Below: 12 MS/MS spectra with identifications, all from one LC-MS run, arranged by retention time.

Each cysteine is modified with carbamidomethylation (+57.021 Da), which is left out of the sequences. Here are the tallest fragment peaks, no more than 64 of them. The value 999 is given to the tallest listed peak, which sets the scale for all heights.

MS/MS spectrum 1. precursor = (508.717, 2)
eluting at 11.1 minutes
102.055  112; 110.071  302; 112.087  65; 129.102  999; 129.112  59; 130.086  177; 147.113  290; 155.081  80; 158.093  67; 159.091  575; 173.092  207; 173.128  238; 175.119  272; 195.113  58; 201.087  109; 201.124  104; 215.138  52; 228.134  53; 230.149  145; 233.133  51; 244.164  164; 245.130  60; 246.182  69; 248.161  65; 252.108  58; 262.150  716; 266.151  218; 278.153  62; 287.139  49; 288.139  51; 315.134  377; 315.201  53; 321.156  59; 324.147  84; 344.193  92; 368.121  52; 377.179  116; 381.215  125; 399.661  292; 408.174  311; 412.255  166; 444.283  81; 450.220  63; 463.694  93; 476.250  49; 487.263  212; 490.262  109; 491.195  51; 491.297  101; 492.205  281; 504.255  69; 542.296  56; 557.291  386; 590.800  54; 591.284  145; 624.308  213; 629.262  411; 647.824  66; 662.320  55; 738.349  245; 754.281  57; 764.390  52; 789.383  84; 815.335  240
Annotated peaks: 102.055 imm. E, 110.071 imm. H, 112.087 imm. R-NH3, 158.093 y(1)-NH3, 159.091 imm. W, 173.092 a(2), 175.119 y(1), 201.087 b(2), 262.150 y(2), 315.134 y(5)++, 324.147 int. WH, 368.121 int. HDD, 377.179 y(3), 399.661 y(6)-NH3++, 408.174 y(6)++, 463.694 y(7)-H2O++, 492.205 y(4), 629.262 y(5), 754.281 b(6), 815.335 y(6)
Sequence: AEWHDDSR selected as M+1 - near certain

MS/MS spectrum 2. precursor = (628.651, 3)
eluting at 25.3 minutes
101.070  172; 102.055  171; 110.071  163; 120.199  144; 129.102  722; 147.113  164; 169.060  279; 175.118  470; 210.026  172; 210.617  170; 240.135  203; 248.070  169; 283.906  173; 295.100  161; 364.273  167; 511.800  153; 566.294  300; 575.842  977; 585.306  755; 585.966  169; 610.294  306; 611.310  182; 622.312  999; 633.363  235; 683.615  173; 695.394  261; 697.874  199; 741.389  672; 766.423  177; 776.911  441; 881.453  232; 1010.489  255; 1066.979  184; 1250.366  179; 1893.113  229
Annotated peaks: 101.070 imm. Q, 102.055 a(1), 169.060 b(2)-H2O, 175.118 y(1), 511.800 y(9)++, 566.294 y(16)+++, 575.842 y(10)++, 585.306 y(5), 622.312 p-H2O+++, 633.363 y(11)++, 697.874 y(12)++, 741.389 y(13)++, 776.911 y(14)++
Sequence: EGGSASEDKRPAIPAQNR selected as M+1 - very likely

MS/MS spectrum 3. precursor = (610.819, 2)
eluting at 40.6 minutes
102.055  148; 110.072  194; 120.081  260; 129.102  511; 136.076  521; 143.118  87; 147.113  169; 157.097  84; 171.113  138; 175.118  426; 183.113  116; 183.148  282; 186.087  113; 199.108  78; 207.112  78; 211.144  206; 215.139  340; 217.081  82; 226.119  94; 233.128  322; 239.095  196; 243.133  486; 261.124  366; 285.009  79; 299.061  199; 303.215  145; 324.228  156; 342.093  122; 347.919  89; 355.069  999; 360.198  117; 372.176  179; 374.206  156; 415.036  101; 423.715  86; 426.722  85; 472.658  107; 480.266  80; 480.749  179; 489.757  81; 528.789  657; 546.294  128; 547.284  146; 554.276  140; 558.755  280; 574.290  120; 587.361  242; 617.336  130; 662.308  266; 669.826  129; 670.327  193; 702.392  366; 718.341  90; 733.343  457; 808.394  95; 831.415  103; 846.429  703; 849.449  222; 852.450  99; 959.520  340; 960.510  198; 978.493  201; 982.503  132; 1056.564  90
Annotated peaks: 102.055 imm. E, 129.102 y(1)-H2O, 136.076 imm. Y, 147.113 y(1), 233.128 a(2), 261.124 b(2), 303.215 y(2), 324.228 int. PIL, 374.206 b(3), 423.715 y(7)++, 480.266 y(8)++, 528.789 y(9)++, 547.284 y(4), 662.308 y(5), 733.343 y(6), 846.429 y(7), 959.520 y(8), 1056.564 y(9)
Sequence: YPILADEDRK selected as M+1 - near certain

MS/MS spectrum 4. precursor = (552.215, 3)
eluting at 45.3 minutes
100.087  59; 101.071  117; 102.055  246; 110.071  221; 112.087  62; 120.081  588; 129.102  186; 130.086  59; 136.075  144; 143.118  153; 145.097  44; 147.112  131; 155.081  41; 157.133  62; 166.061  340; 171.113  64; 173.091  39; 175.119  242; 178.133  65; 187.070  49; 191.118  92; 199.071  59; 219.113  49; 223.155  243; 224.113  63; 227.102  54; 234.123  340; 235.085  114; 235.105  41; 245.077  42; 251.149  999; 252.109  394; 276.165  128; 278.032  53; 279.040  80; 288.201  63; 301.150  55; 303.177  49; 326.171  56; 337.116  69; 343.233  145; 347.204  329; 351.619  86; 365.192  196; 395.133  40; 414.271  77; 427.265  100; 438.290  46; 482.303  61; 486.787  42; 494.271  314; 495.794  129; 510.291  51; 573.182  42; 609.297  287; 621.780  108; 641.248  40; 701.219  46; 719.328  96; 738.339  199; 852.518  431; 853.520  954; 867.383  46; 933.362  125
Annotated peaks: 102.055 imm. E, 110.071 imm. H, 112.087 imm. R-NH3, 120.081 imm. F, 175.119 y(1), 224.113 a(2), 235.085 b(2)-NH3, 252.109 b(2), 276.165 y(2), 347.204 y(3), 365.192 b(3), 494.271 y(4), 609.297 y(5), 701.219 b(6), 738.339 y(6), 867.383 y(7)
Sequence: NHLPGESEEDFATR plus an iron(III) ion in place of three protons (+52.911 Da), site not determined - very likely

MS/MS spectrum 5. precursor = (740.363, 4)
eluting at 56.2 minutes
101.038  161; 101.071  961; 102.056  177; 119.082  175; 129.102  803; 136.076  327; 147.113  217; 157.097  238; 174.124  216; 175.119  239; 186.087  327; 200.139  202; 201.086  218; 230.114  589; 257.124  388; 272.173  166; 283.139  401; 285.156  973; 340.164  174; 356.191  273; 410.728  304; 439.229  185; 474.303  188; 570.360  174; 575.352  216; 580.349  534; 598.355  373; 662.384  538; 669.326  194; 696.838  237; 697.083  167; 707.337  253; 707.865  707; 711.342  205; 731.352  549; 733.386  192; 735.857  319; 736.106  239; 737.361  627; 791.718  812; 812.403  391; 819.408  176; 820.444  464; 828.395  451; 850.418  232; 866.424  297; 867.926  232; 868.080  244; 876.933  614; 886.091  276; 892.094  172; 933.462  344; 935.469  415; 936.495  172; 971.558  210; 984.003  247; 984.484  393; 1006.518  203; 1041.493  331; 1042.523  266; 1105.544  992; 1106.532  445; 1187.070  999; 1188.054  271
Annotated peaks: 101.071 imm. Q, 102.056 imm. E, 129.102 a(2), 136.076 imm. Y, 147.113 y(1), 157.097 b(2), 186.087 int. GQ, 200.139 int. AK, 230.114 int. TQ, 257.124 int. GQA, 285.156 b(3), 356.191 b(4), 410.728 y(8)++, 439.229 b(5)-H2O, 474.303 y(4), 575.352 y(5), 662.384 y(6), 669.326 y(13)++, 733.386 y(14)++, 735.857 p-NH3++++, 736.106 p-NH3++++ iso1, 737.361 y(22)+++, 791.718 y(23)+++, 812.403 y(16)++, 820.444 y(8), 866.424 b(17)-H2O++, 867.926 y(17)-H2O++, 868.080 y(25)+++, 876.933 y(17)++, 933.462 y(18)++, 935.469 y(9), 984.003 y(19)++, 1006.518 y(10), 1105.544 y(22)++, 1187.070 y(23)++
Sequence: VGQATQYGADTLESAKETTADSASTAQKK selected as M+1 - near certain

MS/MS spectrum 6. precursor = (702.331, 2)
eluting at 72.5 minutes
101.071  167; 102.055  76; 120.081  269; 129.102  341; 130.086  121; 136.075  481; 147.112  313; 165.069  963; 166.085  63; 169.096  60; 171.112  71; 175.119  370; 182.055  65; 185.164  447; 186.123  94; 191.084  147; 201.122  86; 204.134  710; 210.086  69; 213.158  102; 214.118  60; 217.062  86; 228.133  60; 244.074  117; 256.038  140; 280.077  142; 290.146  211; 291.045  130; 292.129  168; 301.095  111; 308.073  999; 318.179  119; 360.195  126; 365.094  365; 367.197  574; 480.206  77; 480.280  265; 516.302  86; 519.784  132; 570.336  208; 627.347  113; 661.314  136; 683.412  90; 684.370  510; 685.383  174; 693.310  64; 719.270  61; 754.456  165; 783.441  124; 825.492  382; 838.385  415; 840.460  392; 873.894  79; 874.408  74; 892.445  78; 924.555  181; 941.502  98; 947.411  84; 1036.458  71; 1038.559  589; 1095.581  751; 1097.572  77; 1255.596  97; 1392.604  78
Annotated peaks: 120.081 imm. F, 129.102 y(1)-H2O, 130.086 y(1)-NH3, 136.075 imm. Y, 147.112 y(1), 186.123 y(2)-H2O, 204.134 y(2), 214.118 int. GVG, 244.074 b(2)-CH4SO, 280.077 a(2), 301.095 b(3)-CH4SO, 308.073 b(2), 318.179 int. GFL, 365.094 b(3), 367.197 y(3), 480.280 y(4), 519.784 y(10)++, 627.347 y(5), 684.370 y(6), 693.310 p-NH3++, 783.441 y(7), 840.460 y(8), 941.502 y(9), 1036.458 b(10), 1038.559 y(10), 1095.581 y(11)
Sequence: M[Oxidation]CGPTGVGFLYGK selected as M+1 - near certain

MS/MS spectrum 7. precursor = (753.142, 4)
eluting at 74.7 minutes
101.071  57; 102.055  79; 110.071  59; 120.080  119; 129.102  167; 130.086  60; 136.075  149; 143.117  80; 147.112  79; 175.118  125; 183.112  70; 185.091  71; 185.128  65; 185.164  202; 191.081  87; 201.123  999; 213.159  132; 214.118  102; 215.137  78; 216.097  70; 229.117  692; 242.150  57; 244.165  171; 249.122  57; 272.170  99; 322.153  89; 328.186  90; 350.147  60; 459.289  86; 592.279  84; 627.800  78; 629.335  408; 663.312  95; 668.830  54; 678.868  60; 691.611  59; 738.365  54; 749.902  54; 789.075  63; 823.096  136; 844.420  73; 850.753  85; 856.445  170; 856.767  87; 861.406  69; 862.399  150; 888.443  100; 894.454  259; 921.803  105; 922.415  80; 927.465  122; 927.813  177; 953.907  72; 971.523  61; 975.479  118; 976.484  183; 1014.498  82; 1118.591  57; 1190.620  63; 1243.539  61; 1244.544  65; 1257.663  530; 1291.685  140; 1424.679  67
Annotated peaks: 102.055 imm. E, 110.071 imm. H, 129.102 y(1)-H2O, 130.086 y(1)-NH3, 147.112 y(1), 185.091 int. PS, 185.128 int. LA, 185.164 int. IV-CO, 201.123 a(2), 213.159 int. IV, 214.118 int. VN, 216.097 int. NT, 229.117 b(2), 242.150 int. AAV, 244.165 y(2), 328.186 b(3), 459.289 y(4), 629.335 y(11)++, 678.868 y(12)++, 749.902 y(14)++, 789.075 y(22)+++, 850.753 b(24)+++, 856.445 y(24)+++, 894.454 y(25)+++, 1118.591 y(21)++, 1257.663 y(11)
Sequence: DIVNTTETGHTEVLAAVPSELKEDSKPK selected as M+1 - very likely

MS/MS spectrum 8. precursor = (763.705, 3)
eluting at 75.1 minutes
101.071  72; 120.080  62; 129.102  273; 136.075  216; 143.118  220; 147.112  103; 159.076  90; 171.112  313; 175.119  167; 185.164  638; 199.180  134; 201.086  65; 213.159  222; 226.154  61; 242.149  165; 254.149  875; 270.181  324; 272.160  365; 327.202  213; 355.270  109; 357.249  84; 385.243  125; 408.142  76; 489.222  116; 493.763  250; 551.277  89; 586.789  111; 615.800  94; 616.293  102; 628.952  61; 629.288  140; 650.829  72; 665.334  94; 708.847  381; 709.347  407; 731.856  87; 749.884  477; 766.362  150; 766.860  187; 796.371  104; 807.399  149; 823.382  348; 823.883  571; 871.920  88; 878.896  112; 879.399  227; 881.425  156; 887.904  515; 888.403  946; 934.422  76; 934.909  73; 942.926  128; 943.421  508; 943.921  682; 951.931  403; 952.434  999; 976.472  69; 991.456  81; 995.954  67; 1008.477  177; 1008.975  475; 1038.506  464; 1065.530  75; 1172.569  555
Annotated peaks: 101.071 imm. Q, 159.076 b(2), 175.119 y(1), 254.149 b(3)-H2O, 272.160 b(3), 357.249 a(4), 385.243 b(4), 489.222 y(4), 493.763 y(8)++, 551.277 y(9)++, 615.800 y(10)++, 665.334 y(11)++, 708.847 y(12)++, 709.347 y(12)++ iso1, 766.362 y(13)++, 766.860 y(13)++ iso1, 823.382 y(14)++, 823.883 y(14)++ iso1, 878.896 y(15)-H2O++, 879.399 y(15)-NH3++, 887.904 y(15)++, 888.403 y(15)++ iso1, 942.926 y(16)-H2O++, 943.421 y(16)-NH3++, 943.921 y(16)-NH3++ iso1, 951.931 y(16)++, 952.434 y(16)++ iso1, 1008.477 y(17)++, 1008.975 y(17)++ iso1
Sequence: GTLLQENDSVEDEIVRPCGR selected as M+2 - near certain

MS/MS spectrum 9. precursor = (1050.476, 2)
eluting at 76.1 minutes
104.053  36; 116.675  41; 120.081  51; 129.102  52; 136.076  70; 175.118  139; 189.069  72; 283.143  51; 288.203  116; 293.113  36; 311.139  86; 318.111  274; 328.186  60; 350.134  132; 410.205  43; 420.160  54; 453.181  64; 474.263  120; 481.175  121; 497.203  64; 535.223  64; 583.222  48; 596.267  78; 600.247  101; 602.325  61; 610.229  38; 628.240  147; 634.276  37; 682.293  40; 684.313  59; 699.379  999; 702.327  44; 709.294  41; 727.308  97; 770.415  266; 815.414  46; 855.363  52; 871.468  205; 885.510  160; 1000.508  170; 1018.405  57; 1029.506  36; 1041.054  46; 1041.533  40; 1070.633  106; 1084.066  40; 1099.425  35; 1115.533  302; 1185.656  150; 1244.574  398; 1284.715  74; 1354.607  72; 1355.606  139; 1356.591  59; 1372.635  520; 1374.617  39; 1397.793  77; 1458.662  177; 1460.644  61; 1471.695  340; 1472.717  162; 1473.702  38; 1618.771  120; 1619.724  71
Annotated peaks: 104.053 imm. M, 120.081 imm. F, 136.076 imm. Y, 175.118 y(1), 189.069 b(2), 283.143 int. YF-CO, 288.203 y(2), 293.113 int. EY, 311.139 int. YF, 318.111 b(3), 350.134 int. GEY, 410.205 int. YFV, 453.181 a(4), 474.263 y(4), 481.175 b(4), 497.203 int. GEYF, 600.247 a(5), 602.325 y(6), 610.229 b(5)-H2O, 628.240 b(5), 699.379 y(7), 709.294 b(6)-H2O, 727.308 b(6), 770.415 y(8), 855.363 b(7), 871.468 y(9), 1000.508 y(10), 1099.425 b(9), 1115.533 y(11), 1244.574 y(12), 1354.607 y(13)-H2O, 1355.606 y(13)-NH3, 1372.635 y(13), 1471.695 y(14), 1618.771 y(15)
Sequence: MGEYFVQEDETAPGAGEIR selected as M+1 - near certain

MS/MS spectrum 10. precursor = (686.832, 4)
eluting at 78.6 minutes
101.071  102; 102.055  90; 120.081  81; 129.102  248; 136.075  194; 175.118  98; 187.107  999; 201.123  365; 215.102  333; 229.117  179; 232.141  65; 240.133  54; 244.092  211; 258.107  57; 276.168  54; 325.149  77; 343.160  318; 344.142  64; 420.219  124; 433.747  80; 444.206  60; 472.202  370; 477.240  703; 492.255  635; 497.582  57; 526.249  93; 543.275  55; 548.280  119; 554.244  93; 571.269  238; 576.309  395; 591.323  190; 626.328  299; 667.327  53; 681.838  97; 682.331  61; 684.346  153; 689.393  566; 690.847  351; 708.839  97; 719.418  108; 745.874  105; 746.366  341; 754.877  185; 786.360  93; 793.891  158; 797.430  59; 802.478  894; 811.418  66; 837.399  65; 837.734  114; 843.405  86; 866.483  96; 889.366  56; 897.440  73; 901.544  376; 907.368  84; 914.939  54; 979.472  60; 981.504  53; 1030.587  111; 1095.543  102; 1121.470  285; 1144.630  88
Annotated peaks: 101.071 imm. Q, 102.055 imm. E, 120.081 imm. F, 136.075 imm. Y, 175.118 y(1), 187.107 a(2), 201.123 int. VE-CO, 215.102 b(2), 229.117 int. VE, 258.107 int. QE, 276.168 int. FK, 344.142 b(3), 433.747 y(7)++, 492.255 y(4), 548.280 y(9)++, 591.323 y(5), 626.328 y(11)++, 682.331 y(12)-NH3++, 690.847 y(12)++, 719.418 y(6), 745.874 y(13)-H2O++, 746.366 y(13)-NH3++, 754.877 y(13)++, 786.360 b(7), 811.418 y(14)++, 843.405 y(22)+++, 866.483 y(7), 897.440 y(16)++, 981.504 y(8), 1121.470 b(10)
Sequence: DVEGQKEYGDIQEGVNDFKVPGYR selected as M+2 - near certain

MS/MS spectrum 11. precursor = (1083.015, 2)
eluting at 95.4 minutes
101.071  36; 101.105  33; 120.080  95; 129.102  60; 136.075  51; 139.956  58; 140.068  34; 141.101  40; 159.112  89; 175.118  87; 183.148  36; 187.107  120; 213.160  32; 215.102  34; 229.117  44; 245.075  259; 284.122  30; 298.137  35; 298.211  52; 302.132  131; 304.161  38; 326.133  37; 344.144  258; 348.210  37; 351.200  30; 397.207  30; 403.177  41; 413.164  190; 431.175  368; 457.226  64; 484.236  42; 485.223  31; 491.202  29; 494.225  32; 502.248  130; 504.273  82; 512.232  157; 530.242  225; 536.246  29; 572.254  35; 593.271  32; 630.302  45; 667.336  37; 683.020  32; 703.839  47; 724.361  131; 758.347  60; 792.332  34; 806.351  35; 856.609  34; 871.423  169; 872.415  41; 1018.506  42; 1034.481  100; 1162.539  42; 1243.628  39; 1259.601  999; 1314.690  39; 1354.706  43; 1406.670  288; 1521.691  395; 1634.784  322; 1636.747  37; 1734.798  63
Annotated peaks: 101.071 imm. Q, 120.080 imm. F, 136.075 imm. Y, 159.112 a(2), 175.118 y(1), 187.107 b(2), 213.160 int. VI, 215.102 int. VD, 229.117 int. EV, 245.075 int. DE, 284.122 b(3)-H2O, 302.132 b(3), 304.161 y(2), 326.133 int. VDE-H2O, 344.144 int. VDE, 403.177 a(4), 413.164 b(4)-H2O, 431.175 b(4), 457.226 int. DEVI, 502.248 a(5), 504.273 y(4), 512.232 b(5)-H2O, 530.242 b(5), 536.246 int. FPQY, 593.271 int. PQYFG, 630.302 y(10)++, 667.336 y(5), 703.839 y(11)++, 724.361 y(6), 758.347 b(7), 871.423 y(7), 1034.481 y(8), 1162.539 y(9), 1259.601 y(10), 1406.670 y(11), 1521.691 y(12), 1634.784 y(13)
Sequence: SVDEVIDFPQYFGYSLER selected as M+1 - near certain

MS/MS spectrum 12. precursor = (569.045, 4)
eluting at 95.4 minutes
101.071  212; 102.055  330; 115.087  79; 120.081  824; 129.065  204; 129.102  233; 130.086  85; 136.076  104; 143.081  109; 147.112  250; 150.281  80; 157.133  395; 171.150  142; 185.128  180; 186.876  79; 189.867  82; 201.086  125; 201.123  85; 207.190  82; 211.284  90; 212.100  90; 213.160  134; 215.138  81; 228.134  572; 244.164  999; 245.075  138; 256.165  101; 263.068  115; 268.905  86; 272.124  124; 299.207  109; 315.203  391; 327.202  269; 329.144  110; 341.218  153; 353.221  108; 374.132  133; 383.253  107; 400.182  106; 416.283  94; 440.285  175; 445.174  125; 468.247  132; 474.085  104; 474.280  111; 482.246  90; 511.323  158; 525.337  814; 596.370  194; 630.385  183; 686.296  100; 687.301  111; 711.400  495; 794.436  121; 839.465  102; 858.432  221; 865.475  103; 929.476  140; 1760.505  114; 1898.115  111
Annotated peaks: 101.071 a(2), 102.055 imm. E, 115.087 int. AA-CO, 120.081 imm. F, 129.065 b(2), 129.102 y(1)-H2O, 130.086 y(1)-NH3, 143.081 int. AA, 147.112 y(1), 157.133 int. LA-CO, 185.128 int. LA, 201.086 int. AE, 213.160 int. VL, 228.134 b(3), 244.164 y(2), 245.075 int. ED, 256.165 int. GVV, 263.068 int. M[Oxidation]D, 272.124 int. AAE, 299.207 a(4), 315.203 y(3), 327.202 b(4), 329.144 int. AEQ, 400.182 int. AAEQ, 440.285 b(5), 511.323 b(6), 525.337 y(5), 596.370 y(6), 711.400 b(8), 794.436 y(8)-CH4SO, 839.465 b(9), 858.432 y(8), 865.475 y(9)-CH4SO, 929.476 y(9)
Sequence: AGVVLAAEQLEDFAM[Oxidation]DAPLAPK selected as M+1 - near certain

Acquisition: Biological source: Marchantia polymorpha. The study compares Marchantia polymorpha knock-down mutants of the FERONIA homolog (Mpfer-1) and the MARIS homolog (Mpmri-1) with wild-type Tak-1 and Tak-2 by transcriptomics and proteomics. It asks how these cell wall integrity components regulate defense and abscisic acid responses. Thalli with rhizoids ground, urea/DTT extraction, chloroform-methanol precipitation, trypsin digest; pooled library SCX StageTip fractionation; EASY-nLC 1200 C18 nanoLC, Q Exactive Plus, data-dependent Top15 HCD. Experimental condition: run type: fraction series; material: thallus with rhizoids; pooled conditions: Tak-1, Tak-2, Mpfer-1, Mpmri-1; extract: strong cation exchange fractionation; fraction: SCX fraction 7. Cleavage enzyme: trypsin. These are HCD spectra acquired on Q Exactive Plus.